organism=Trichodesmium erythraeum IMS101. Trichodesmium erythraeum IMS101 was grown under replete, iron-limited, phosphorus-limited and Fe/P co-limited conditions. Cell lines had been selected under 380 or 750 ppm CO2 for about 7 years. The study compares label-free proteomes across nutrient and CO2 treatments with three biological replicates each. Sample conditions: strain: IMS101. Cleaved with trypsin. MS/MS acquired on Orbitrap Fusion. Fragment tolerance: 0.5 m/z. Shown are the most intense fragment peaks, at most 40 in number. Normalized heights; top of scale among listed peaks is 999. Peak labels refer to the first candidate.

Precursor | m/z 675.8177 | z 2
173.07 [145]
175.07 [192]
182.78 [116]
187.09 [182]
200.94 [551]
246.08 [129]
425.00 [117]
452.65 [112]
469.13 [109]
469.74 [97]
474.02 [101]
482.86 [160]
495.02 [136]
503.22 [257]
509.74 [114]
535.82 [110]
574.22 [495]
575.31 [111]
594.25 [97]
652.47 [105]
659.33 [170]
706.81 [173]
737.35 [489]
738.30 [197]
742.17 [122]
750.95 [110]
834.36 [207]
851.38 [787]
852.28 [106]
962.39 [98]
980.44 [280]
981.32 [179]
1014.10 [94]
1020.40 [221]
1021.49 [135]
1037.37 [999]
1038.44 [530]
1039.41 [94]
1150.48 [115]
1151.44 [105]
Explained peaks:
175.07: y1 +R
246.08: y2 +A
503.22: y4 +QE
574.22: y5 +A
737.35: y6 +Y
851.38: y7 +N
980.44: y8 +E
1037.37: y9 +G
1150.48: y10 +L
200.94: b2 +EA
834.36: y7-17
962.39: y8-18
1020.40: y9-17
173.07: a2
575.31: y5 isotope
738.30: y6 isotope
852.28: y7 isotope
981.32: y8 isotope
1021.49: y9-17 isotope
1038.44: y9 isotope
1151.44: y10 isotope
What it could be:
1. EALGENYAQEAR 0.99
PTMs: none; Formula: C56H87N17O22; Calculated mass: 1349.6212 Da; Explained intensity: 73%; Protein match: DUF2839 domain-containing protein (Tery_2698, Q111D7); Residues: 9-20; Species: Trichodesmium erythraeum; Measured neutral mass: 1349.621 Da